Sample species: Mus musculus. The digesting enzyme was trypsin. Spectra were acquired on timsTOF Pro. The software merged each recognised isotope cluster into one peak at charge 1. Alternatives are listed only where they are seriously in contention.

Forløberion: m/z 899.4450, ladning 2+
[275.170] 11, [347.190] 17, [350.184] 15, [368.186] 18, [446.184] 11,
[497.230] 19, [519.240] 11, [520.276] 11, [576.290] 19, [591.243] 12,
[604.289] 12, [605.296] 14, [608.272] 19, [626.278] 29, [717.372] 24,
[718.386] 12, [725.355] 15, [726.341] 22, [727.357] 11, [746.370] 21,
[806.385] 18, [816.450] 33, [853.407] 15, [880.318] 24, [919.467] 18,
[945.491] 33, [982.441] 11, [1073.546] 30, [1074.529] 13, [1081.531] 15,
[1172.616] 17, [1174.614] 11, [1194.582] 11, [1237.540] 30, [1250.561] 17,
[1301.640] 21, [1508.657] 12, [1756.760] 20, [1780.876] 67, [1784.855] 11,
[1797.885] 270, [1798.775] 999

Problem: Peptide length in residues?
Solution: 15 residues.

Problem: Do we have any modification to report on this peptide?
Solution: Yes. On the peptide: cyclisation to pyroglutamate on the N-terminus.

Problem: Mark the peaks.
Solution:
y3 +AEK: 347.19
y5 +QE: 604.29
y6 +L: 717.37
y7 +V: 816.45
y8 +E: 945.49
y9 +Q: 1073.55
y10 +V: 1172.62
y11 +E: 1301.64
b3 +[Gln->pyro-Glu]-QKQ: 368.19
b4 +E: 497.23
b5 +E: 626.28
b6 +V: 725.36
b7 +Q: 853.41
b8 +E: 982.44
b9 +V: 1081.53
b10 +L: 1194.58
b12^2 +QE: 726.34
b3-H2O: 350.18
b5-H2O: 608.27
prec: 1797.89

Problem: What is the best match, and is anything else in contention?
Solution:
1. [Gln->pyro-Glu]-QKQEEVQEVLQEAEK, firm, 99%

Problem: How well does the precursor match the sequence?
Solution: Calculated m/z: 899.4469; error: -2.1 ppm.

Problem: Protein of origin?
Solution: Uncharacterized protein C6orf163 homolog (Gm136, Q3V037), residues 227 to 241.

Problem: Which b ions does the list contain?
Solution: b3, b4, b5, b6, b7, b8, b9, b10 and b12.

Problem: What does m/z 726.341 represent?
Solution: m/z 726.341: b12^2, the first 12 residues (QKQEEVQEVLQE), charge 2+.